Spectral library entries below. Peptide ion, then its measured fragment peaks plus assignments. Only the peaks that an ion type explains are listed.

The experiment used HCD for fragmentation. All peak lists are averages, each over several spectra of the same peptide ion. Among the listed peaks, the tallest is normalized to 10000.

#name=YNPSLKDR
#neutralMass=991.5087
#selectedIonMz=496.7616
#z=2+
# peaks
'70.065' '3088' P immonium
'136.075' '10000' Y immonium
'175.117' '1301' y1
'250.116' '970' a2
'261.086' '1385' b2-NH3
'278.111' '3718' b2
'358.205' '5562' y6(2+)
'618.353' '1124' y5
'715.403' '6250' y6
Confidence in the match: 99%